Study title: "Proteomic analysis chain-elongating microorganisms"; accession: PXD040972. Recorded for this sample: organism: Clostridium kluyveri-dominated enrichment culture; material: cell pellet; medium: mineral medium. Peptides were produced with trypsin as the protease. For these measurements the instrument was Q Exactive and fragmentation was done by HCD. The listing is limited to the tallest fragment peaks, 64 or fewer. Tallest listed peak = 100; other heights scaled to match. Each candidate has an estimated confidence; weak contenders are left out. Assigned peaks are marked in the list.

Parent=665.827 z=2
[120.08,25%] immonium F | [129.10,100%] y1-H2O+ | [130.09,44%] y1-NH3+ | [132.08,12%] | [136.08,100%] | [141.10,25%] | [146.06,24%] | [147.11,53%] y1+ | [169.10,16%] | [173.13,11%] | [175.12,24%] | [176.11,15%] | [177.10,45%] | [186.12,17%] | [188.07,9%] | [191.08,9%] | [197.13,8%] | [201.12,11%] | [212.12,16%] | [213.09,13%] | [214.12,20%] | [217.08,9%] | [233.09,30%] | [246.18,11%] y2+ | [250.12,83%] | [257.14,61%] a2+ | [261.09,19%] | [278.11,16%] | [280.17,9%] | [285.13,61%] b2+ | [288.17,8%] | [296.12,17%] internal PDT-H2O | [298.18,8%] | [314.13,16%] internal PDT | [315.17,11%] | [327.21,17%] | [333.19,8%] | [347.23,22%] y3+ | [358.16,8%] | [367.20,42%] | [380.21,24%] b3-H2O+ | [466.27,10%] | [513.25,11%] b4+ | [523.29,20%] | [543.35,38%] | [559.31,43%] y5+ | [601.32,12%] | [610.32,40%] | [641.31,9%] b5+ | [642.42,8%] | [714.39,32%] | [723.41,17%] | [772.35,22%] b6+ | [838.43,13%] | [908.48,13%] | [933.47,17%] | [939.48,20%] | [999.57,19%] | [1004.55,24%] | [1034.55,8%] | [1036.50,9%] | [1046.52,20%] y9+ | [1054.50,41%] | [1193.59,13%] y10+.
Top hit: HFLDQMPDTVK
Probability correct: 99%
Chemical formula: C59H91N15O18S; Calculated monoisotopic mass: 1329.6387 Da; Matched intensity: 36%; Observed mass: 1329.639 Da